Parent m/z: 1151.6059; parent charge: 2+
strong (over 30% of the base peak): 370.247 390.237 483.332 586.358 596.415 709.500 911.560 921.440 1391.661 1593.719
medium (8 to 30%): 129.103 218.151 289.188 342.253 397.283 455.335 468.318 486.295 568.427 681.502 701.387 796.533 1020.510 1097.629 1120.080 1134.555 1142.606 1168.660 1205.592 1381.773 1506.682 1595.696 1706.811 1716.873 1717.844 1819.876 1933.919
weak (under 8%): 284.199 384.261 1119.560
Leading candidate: KAAVILISDGEANVGM[Dioxidation]DPVTAAK
Reliability: highly likely
Other possibilities: n/a
Modifications: dioxidation on M16
Molecular formula: C98H168N26O35S
Share of listed intensity explained: 90%
Cleavages seen: 15 of 22
Protein's organism: Nitratidesulfovibrio vulgaris
Neutral mass: 2301.197 Da
Fragment matches:
218.151	y2
289.188	y3
390.237	y4
586.358	y6
701.387	y7
921.440	y9
1020.510	y10
1134.555	y11
1205.592	y12
1391.661	y14
1506.682	y15
1593.719	y16
1706.811	y17
1819.876	y18
370.247	b4
483.332	b5
596.415	b6
709.500	b7
796.533	b8
911.560	b9
1097.629	b11
1168.660	b12
1381.773	b14
1716.873	b17
129.103	y1-H2O
342.253	a4
455.335	a5
681.502	a7
1142.606	prec-H2O++
284.199	int AVI
397.283	int AVIL

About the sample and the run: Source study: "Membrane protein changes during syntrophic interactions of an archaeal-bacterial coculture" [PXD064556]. Species in the dataset: Nitratidesulfovibrio vulgaris str. Hildenborough and Methanococcus maripaludis S2. Recorded for this sample: material: whole cells; medium: CCMA medium, anaerobic, 37 °C; time: stationary phase. The peptides come from proteins digested with trypsin. The peptide ions were fragmented by HCD; the mass spectrometer was Orbitrap Exploris 480.